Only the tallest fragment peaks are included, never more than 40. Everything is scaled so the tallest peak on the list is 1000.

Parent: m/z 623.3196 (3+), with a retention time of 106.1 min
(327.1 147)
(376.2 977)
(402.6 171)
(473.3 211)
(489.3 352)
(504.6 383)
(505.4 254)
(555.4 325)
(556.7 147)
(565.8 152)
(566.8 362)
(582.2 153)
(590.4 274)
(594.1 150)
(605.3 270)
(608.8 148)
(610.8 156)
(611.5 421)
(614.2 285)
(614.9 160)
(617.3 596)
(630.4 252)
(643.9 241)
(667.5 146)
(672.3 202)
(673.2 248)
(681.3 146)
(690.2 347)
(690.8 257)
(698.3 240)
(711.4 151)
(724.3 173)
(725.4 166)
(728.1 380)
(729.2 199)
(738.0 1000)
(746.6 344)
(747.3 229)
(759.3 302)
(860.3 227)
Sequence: DTGENLETPSSFTIK(tmt), 0.85
Molecular formula: C78[13C]4H131N18[15N]O30
Mass error: -2.4 ppm
Explained intensity: 48%
Bond coverage: 5 of 14
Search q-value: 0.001
Source protein: Cadherin-5 (CDH5, P33151)
Protein positions: 126-140
Species: Homo sapiens
Observed mass: 1866.937 Da
Residues the ladder does not order: D1-E7, P9-F12
Ion assignments: y1 376.2; y2 489.3; y7^2 504.6; y8^2 555.4; y3 590.4; precursor-H2O^3 617.3; y10-H2O^2 667.5; b13-H2O^2 681.3; b13^2 690.2; b14-H2O^2 738.0; b14^2 746.6; b7 759.3; b8 860.3

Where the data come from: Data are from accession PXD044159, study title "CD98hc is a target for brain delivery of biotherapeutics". The specimen is from Homo sapiens. Protein cleavage by trypsin. Instrument: Orbitrap Fusion; fragmentation: CID. Fragment tolerance: 0.5 m/z.